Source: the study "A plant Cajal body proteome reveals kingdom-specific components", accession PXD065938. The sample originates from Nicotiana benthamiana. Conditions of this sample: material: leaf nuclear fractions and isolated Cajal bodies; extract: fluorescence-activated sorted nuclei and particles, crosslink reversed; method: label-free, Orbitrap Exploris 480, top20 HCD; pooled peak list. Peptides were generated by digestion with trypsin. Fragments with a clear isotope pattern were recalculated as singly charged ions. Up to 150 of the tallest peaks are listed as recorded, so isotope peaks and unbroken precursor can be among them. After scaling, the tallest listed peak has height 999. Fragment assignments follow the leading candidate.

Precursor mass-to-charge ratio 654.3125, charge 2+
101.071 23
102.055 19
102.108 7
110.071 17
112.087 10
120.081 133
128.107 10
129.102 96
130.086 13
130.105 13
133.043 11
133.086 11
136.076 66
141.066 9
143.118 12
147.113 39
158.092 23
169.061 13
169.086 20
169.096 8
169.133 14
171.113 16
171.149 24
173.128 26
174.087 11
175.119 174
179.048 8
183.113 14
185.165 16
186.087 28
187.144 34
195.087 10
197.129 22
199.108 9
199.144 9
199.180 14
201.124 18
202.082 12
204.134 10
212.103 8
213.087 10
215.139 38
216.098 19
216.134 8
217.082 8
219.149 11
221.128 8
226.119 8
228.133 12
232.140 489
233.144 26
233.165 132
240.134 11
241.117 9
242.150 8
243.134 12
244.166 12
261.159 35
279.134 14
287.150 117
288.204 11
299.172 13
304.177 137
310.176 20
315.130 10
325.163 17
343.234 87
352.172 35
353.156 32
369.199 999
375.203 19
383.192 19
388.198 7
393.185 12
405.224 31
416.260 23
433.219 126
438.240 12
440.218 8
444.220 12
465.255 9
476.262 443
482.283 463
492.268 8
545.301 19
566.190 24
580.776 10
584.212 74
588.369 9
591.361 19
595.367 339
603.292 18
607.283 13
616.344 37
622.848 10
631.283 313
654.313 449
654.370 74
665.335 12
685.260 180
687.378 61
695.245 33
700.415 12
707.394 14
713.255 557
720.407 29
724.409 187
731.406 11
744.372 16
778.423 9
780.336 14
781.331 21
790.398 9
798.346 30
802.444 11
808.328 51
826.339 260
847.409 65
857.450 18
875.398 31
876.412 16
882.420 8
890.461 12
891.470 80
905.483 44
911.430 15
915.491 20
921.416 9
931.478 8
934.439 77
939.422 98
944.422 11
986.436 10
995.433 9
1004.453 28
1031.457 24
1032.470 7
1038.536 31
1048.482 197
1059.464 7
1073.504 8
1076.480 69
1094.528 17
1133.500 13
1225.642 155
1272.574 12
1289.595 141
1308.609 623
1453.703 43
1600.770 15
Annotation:
| m/z | ion |
|---|---|
| 175.119 | y1 +R |
| 232.140 | y2 +G |
| 369.199 | y3 +H |
| 482.283 | y4 +I |
| 595.367 | y5 +L |
| 724.409 | y6 +E |
| 875.398 | y7 +C(+47.98) |
| 1004.453 | y8 +E |
| 580.776 | y9(2+) +R |
| 304.177 | b2 +FR |
| 433.219 | b3 +E |
| 584.212 | b4 +C(+47.98) |
| 713.255 | b5 +E |
| 826.339 | b6 +L |
| 939.422 | b7 +I |
| 1076.480 | b8 +H |
| 1133.500 | b9 +G |
| 158.092 | y1-NH3 |
| 352.172 | y3-NH3 |
| 465.255 | y4-NH3 |
| 986.436 | y8-H2O |
| 287.150 | b2-NH3 |
| 695.245 | b5-H2O |
| 808.328 | b6-H2O |
| 921.416 | b7-H2O |
| 1059.464 | b8-NH3 |
| 405.224 | a3 |
| 685.260 | a5 |
| 798.346 | a6 |
| 911.430 | a7 |
| 1048.482 | a8 |
| 654.313 | precursor(2+) |
| 195.087 | HG internal |
| 215.139 | EL-CO internal |
| 243.134 | EL internal |
| 566.190 | REC(+47.98)E internal |
| 102.055 | immonium E |
| 110.071 | immonium H |
| 112.087 | immonium R-NH3 |
| 120.081 | immonium F |
| 233.144 | y2 13C |
What it could be:
1. FREC(+47.98)ELIHGR | very likely
Elemental formula: C54H86N18O18S; Theoretical neutral mass: 1306.6088 Da; Precursor mass error: +1.2 ppm; Bond coverage: 9 of 9; Order taken from the database: none